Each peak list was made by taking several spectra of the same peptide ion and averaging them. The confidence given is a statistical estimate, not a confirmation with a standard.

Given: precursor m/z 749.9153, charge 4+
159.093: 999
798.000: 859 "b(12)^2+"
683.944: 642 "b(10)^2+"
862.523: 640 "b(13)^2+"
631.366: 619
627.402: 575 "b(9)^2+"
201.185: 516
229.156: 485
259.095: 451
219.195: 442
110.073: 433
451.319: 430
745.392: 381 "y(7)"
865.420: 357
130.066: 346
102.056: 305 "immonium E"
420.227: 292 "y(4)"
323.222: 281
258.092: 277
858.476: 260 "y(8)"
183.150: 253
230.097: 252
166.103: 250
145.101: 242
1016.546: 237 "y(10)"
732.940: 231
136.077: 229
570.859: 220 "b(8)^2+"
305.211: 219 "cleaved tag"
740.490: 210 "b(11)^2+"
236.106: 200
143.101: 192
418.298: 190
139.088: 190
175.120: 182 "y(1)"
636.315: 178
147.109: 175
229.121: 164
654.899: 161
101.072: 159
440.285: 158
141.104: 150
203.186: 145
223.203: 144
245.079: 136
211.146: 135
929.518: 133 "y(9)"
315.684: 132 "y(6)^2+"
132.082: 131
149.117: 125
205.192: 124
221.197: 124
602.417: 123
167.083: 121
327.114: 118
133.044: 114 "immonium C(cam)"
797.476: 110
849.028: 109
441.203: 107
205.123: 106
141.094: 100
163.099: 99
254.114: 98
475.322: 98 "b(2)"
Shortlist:
1) [iTRAQ8plex]-GIAIRPEVLLLDEPC[Carbamidomethyl]SALDPISTGR: very high
Modified residues: an iTRAQ 8-plex tag on the N-terminus and carbamidomethylation on C15
Molecular formula: C124[13C]7H222N35[15N]O41S
Theoretical neutral mass: 2995.6319 Da
Explained intensity: 33%
Protein: Phosphate import ATP-binding protein PstB (pstB, P0AAH0)
Species: Escherichia coli
Stretches of unproven order: G1-I2, A3-V8, P14-C15, P20-I21, S22-G24

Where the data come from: The sample derives from Escherichia coli. Dissociation method: HCD.